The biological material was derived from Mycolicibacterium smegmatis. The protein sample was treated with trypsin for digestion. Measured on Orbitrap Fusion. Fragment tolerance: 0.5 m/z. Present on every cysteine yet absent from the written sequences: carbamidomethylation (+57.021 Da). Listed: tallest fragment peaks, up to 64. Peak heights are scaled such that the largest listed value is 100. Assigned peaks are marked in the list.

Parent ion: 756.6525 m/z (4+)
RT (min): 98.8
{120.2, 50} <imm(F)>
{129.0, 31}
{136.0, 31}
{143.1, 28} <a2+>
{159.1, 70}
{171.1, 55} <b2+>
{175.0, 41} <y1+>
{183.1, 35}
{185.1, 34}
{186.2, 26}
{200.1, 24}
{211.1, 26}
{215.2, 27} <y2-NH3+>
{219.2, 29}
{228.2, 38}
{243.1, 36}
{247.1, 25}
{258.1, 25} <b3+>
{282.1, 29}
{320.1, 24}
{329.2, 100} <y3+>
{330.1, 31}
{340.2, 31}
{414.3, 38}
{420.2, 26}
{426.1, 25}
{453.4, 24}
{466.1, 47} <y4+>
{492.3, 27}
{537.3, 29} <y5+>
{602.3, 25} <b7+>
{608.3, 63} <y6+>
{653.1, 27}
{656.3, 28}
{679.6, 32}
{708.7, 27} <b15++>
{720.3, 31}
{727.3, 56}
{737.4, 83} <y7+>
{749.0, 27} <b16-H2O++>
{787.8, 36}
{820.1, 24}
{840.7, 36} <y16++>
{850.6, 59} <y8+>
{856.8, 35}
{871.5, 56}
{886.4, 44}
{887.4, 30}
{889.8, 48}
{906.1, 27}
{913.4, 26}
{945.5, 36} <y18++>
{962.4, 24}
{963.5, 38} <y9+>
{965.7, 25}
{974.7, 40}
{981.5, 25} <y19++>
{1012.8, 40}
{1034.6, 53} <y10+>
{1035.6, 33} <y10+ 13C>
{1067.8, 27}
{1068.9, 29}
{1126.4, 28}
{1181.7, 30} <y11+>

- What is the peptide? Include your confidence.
  LGSGGVMLPNHAPLAVAEQFALLEAAHPGR
Probability correct: 0.99
Could also be: none in contention

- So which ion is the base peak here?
  m/z 329.2 is assigned as y3+, that is, the last 3 residues (PGR), charge 1+.